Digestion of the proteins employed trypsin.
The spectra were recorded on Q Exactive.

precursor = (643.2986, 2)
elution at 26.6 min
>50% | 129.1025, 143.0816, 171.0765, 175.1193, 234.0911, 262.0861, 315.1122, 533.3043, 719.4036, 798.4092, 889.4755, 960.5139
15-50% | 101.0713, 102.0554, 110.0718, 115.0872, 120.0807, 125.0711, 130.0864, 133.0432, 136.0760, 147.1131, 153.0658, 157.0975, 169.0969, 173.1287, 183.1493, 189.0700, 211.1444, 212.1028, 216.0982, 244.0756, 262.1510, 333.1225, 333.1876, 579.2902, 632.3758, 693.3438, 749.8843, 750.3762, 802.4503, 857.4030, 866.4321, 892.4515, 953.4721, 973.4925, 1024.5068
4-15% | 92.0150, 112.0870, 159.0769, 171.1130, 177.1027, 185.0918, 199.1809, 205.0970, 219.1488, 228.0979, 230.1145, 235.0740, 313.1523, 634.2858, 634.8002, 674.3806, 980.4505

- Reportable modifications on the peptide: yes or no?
  Yes, the peptide bears carbamidomethylation on C1 and oxidation on M5.

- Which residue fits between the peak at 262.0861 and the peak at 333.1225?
  For a gap of 71.0364, the match is alanine (A), with residue mass 71.0371.

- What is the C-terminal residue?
  Residue: arginine (R).

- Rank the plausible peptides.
  C[Carbamidomethyl]TASM[Oxidation]SVSLASR [99%]

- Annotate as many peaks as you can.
  y1 at 175.12; y2 at 262.15; y3 at 333.19; y5 at 533.30; y6 at 632.38; y7 at 719.40; y8 at 866.43; y9 at 953.47; y10 at 1024.51; b2 at 262.09; b3 at 333.12; y9-CH4SO at 889.48; y10-CH4SO at 960.51; b2-H2O at 244.08; b3-H2O at 315.11; a1 at 133.04; a2 at 234.09; prec-H2O^2 at 634.29; imm. R-NH3 at 112.09